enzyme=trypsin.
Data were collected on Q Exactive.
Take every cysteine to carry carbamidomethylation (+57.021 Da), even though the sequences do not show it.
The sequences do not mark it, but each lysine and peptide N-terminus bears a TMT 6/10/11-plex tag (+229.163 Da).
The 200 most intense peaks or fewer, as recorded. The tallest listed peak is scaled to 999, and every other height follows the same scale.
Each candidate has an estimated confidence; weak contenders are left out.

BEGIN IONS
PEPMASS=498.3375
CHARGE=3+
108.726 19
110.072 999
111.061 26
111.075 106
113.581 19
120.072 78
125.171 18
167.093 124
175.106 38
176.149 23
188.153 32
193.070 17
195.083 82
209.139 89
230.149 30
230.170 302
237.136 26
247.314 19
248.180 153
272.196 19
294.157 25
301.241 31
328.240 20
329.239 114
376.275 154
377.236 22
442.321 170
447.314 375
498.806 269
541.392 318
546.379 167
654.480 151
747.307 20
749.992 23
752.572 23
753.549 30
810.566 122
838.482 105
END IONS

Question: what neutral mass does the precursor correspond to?
Computed: 1491.991 Da. Method: (m/z − 1.00728) × 3.

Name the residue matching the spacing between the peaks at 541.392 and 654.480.
A difference of 113.088 is observed; it matches leucine or isoleucine (L/I), residue mass 113.084.

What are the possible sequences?
VIVIVGHVAK, probability 99%

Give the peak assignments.
376.275 = y(1) | 447.314 = y(2) | 546.379 = y(3) | 329.239 = b(1) | 442.321 = b(2) | 541.392 = b(3) | 654.480 = b(4) | 753.549 = b(5) | 810.566 = b(6) | 301.241 = a(1) | 209.139 = HV-CO internal | 237.136 = HV internal | 294.157 = VGH internal | 110.072 = imm(H) | 230.170 = cleaved tag | 111.075 = imm(H) isotope

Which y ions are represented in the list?
y1, y2 and y3.

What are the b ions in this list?
b1, b2, b3, b4, b5 and b6.

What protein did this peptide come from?
TBC domain-containing protein kinase-like protein (TBCK, Q8TEA7), residues 844 to 853.

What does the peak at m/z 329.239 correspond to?
You are looking at b(1) at m/z 329.239, which corresponds to the first residue (V), charge 1+.